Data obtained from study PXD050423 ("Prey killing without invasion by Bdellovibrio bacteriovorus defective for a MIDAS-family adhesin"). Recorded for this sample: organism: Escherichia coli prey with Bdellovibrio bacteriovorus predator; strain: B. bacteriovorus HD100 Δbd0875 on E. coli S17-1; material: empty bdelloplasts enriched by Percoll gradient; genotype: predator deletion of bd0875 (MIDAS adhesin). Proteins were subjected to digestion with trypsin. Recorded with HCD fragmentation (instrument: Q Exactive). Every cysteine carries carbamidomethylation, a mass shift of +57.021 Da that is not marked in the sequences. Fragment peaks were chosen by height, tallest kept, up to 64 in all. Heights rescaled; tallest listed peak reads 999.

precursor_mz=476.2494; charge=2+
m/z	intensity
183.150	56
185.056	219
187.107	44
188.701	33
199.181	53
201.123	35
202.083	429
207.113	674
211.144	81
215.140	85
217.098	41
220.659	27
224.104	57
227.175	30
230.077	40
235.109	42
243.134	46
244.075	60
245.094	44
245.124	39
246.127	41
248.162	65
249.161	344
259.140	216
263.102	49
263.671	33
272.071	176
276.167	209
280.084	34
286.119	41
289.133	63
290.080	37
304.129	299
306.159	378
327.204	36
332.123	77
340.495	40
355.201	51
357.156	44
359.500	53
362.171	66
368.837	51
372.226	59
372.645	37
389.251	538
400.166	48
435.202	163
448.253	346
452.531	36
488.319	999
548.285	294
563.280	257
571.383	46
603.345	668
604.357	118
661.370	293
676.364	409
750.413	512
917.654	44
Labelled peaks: 185.056 -> b2-NH3, 202.083 -> b2, 215.140 -> int LT, 235.109 -> int FD-CO, 259.140 -> y2-NH3, 263.102 -> int FD, 276.167 -> y2, 332.123 -> b3-NH3, 362.171 -> int FDV, 372.226 -> y3-NH3, 389.251 -> y3, 488.319 -> y4, 603.345 -> y5, 750.413 -> y6
Assignment: SNFDVLTR - 0.99
Elemental formula: C41H66N12O14
Mass error: +2.2 ppm
Bond coverage: 5 of 7